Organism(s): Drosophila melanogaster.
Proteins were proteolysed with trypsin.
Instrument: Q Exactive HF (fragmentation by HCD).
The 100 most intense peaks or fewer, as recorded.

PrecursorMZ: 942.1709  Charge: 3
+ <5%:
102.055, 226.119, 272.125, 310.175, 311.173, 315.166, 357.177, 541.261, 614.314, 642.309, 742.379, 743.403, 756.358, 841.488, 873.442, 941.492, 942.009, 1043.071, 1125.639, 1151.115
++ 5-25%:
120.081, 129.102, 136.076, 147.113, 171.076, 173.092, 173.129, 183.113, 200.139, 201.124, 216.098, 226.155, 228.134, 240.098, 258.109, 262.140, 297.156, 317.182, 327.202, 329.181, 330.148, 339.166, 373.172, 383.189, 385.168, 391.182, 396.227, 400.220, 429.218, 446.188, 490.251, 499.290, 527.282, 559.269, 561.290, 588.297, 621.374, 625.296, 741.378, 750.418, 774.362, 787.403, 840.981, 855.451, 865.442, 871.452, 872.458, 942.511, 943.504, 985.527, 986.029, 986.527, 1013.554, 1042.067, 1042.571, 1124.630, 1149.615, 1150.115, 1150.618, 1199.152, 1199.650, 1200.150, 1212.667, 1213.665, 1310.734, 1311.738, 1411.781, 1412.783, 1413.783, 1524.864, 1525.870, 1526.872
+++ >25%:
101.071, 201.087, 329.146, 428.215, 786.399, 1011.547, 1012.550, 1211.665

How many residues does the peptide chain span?
27 residues.

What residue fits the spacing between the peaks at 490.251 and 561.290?
Between the peaks lies a gap of 71.039, matching alanine (A), for which the residue mass is 71.037.

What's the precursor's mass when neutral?
2823.491 Da; that is (m/z − 1.00728) times 3.

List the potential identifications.
AEQVVSQLSSDGVLTVSIPKPQAVEDK
Certainty: 99%

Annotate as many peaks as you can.
y1 +K = 147.113; y2 +D = 262.140; y3 +E = 391.182; y4 +V = 490.251; y5 +A = 561.290; y7 +PQ = 786.399; y9 +PK = 1011.547; y10 +I = 1124.630; y11 +S = 1211.665; y12 +V = 1310.734; y13 +T = 1411.781; y14 +L = 1524.864; y16++ +GV = 840.981; y19++ +SSD = 985.527; y20++ +L = 1042.067; y22++ +SQ = 1149.615; y23++ +V = 1199.152; b2 +AE = 201.087; b3 +Q = 329.146; b4 +V = 428.215; b5 +V = 527.282; b6 +S = 614.314; b8 +QL = 855.451; y1-H2O = 129.102; y3-H2O = 373.172; a2 = 173.092; a4 = 400.220; a5 = 499.290; internal LS-CO = 173.129; internal LS-H2O = 183.113; internal QV-CO = 200.139; internal LS = 201.124; internal SQ = 216.098; internal PQ = 226.119; internal PK = 226.155; internal QV = 228.134; internal EQ-H2O = 240.098; internal EQ = 258.109; internal DGV = 272.125; internal PQA = 297.156; internal SQL-H2O = 311.173; internal VSQ = 315.166; internal QVV = 327.202; internal SQL = 329.181; internal EQV-H2O = 339.166; internal EQV = 357.177; internal PQAV = 396.227; internal PKPQAV = 621.374; Q immonium = 101.071; E immonium = 102.055; b3 isotope = 330.148; b4 isotope = 429.218; y7 isotope = 787.403; y16++ isotope = 841.488; y19++ isotope = 986.029; y19++ 2nd isotope = 986.527; y9 isotope = 1012.550; y9 2nd isotope = 1013.554; y20++ isotope = 1042.571; y20++ 2nd isotope = 1043.071; y10 isotope = 1125.639; y22++ isotope = 1150.115; y22++ 2nd isotope = 1150.618; y22++ 3rd isotope = 1151.115; y23++ isotope = 1199.650; y23++ 2nd isotope = 1200.150; y11 isotope = 1212.667; y11 2nd isotope = 1213.665; y12 isotope = 1311.738; y13 isotope = 1412.783; y13 2nd isotope = 1413.783; y14 isotope = 1525.870; y14 2nd isotope = 1526.872

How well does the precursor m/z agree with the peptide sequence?
From the calculated m/z, 942.1695, an error of +1.5 ppm follows.